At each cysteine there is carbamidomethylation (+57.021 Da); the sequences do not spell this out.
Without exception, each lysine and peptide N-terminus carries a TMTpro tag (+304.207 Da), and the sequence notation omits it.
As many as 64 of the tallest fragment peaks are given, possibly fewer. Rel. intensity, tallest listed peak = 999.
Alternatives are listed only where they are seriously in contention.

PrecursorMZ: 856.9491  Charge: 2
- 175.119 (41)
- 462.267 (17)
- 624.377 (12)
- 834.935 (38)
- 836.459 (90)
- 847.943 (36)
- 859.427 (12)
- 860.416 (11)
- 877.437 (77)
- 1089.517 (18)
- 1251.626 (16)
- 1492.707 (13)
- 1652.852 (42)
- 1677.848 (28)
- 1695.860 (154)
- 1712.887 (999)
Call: YRPDQGTEVSTR
Match probability: 90%
Modifications: only the fixed ones; Molecular formula: C66[13C]7H118N20[15N]2O25; Precursor error: +1.3 ppm; Bonds covered: 4 of 11
Annotated peaks:
- 175.119 (41) y1
- 462.267 (17) y4
- 624.377 (12) b2
- 834.935 (38) n/a
- 836.459 (90) b4
- 847.943 (36) parent-H2O++
- 859.427 (12) y8-H2O
- 860.416 (11) y8-NH3
- 877.437 (77) y8
- 1089.517 (18) y10
- 1251.626 (16) b8
- 1492.707 (13) n/a
- 1652.852 (42) n/a
- 1677.848 (28) n/a
- 1695.860 (154) n/a
- 1712.887 (999) parent

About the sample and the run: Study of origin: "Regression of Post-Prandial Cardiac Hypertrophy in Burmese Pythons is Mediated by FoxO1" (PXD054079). Sample from Python bivittatus. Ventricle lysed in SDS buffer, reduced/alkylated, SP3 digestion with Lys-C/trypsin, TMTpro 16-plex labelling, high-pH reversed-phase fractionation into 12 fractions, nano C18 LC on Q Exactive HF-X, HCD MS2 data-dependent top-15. Proteolysis was carried out with trypsin. MS instrument: Q Exactive HF-X. Processing: isotope clusters collapsed and converted to charge 1; other peaks left as measured.